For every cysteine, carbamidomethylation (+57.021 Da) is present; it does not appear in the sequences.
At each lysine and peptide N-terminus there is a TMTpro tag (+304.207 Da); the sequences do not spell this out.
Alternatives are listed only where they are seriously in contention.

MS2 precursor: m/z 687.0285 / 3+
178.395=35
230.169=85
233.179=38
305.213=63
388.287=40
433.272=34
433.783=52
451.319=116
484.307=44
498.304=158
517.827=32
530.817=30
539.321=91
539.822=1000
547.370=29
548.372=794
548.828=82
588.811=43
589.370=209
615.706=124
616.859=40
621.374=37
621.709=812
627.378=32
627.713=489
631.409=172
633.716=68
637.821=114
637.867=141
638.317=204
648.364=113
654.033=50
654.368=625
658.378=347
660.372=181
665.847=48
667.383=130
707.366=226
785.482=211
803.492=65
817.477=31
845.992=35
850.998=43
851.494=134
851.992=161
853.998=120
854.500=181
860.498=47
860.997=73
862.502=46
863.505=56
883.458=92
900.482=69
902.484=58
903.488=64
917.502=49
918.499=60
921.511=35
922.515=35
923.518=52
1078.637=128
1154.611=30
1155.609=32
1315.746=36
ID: KEET(ph)PGT(ph)PK - high, 99%
Modified residues: phosphorylation on T4 and phosphorylation on T7; Chemical formula: C66[13C]21H148N14[15N]6O31P2; Theoretical neutral mass: 2058.0621 Da; Share of listed intensity explained: 42%; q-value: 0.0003; Protein match: Translocation protein SEC62 (SEC62, Q99442); Taxon: Homo sapiens
Fragment ions: whole tag 305.213; b2^2 433.783; y1 451.319; b3^2 498.304; b4-98^2 539.822; y2 548.372; b4^2 588.811; b6-98^2 616.859; y3-98 631.409; p-98^3 654.368; b6^2 665.847; b7-98^2 707.366; y5-98 785.482; y5 883.458; b4-98 1078.637

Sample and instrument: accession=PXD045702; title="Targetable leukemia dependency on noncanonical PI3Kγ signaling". The sample comes from Homo sapiens. Experimental condition: extract: phosphopeptide enrichment (Fe-NTA). The digest was prepared with trypsin. Data were collected with HCD fragmentation on Orbitrap Fusion Lumos.